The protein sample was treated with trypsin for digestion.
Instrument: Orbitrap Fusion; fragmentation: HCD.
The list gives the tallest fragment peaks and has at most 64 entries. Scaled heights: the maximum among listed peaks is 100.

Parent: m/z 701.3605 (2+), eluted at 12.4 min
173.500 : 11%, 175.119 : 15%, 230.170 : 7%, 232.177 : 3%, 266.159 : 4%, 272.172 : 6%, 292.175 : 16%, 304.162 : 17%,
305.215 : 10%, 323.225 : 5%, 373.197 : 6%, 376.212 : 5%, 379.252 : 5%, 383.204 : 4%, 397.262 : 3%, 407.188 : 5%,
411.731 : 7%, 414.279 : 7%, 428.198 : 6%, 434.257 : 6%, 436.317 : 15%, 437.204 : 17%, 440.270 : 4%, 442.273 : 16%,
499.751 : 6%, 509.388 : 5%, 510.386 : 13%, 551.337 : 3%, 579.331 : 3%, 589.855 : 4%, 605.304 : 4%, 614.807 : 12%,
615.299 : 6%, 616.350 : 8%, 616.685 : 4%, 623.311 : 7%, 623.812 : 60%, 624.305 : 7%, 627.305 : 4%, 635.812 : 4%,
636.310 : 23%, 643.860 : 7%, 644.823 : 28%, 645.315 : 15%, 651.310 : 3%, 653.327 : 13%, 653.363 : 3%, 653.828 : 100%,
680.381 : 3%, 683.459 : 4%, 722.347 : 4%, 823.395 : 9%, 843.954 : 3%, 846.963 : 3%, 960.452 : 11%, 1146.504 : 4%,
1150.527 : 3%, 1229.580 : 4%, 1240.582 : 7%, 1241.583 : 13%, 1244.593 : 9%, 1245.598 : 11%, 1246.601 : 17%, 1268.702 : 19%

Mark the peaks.
* 175.119 = y1
* 304.162 = y2
* 305.215 = intact tag
* 376.212 = b4++
* 411.731 = b5++
* 414.279 = a1
* 442.273 = b1
* 551.337 = a2
* 579.331 = b2
* 605.304 = b8-H2O++
* 651.310 = y5
* 680.381 = b3
* 722.347 = y6
* 823.395 = y7
* 960.452 = y8

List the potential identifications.
[TMTpro]-HHTAAFEER 0.99

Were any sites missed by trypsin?
Zero.

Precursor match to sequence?
The m/z should be 701.3634 in theory, so the error is -4.1 ppm.

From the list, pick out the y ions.
y1, y2, y5, y6, y7 and y8.